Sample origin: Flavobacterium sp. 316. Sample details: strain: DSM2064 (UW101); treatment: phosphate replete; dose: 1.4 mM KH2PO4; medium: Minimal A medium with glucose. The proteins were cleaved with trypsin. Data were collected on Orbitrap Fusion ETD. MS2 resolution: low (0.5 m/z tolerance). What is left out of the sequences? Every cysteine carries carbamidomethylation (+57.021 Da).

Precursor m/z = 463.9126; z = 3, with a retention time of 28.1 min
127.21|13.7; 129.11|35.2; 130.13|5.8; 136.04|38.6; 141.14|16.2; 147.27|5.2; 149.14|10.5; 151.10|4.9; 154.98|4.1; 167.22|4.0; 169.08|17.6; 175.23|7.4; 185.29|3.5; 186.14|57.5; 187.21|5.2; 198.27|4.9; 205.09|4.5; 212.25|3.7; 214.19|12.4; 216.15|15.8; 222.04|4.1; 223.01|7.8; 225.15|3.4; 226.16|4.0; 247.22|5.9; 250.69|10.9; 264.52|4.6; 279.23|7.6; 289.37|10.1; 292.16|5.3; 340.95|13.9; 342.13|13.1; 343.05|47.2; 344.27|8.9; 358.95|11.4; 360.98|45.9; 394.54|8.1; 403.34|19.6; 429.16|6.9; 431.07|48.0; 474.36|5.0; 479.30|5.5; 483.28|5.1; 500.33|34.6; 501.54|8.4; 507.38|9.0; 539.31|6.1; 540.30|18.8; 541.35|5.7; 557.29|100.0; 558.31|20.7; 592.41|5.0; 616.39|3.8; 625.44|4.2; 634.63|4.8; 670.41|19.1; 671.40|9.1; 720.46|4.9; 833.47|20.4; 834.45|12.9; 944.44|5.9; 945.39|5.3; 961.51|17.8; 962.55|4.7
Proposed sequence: NVSKQYLGPNNR
Estimated probability: 99%
Other contenders: none
Mods: none | Elemental formula: C59H96N20O19 | Calculated mass: 1388.7161 Da | Precursor mass error: -0.1 ppm | Backbone bonds with an ion: 8 of 11 | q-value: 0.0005 | Measured neutral mass: 1388.716 Da | Residues whose order the peaks leave open: N1-V2, S3-K4, Q5-Y6
Fragment matches: y1 at 175.23 | y2 at 289.37 | y3 at 403.34 | y4 at 500.33 | y4(2+) at 250.69 | y5 at 557.29 | y6 at 670.41 | y8 at 961.51 | b2 at 214.19 | b4 at 429.16 | b6 at 720.46 | b6(2+) at 360.98 | y4-17 at 483.28 | a2 at 186.14 | b5-17 or y5-17 at 540.30 | y7 or b7 at 833.47 | immonium Y at 136.04 | y5 iso1 at 558.31 | y6 iso1 at 671.40 | y8 iso1 at 962.55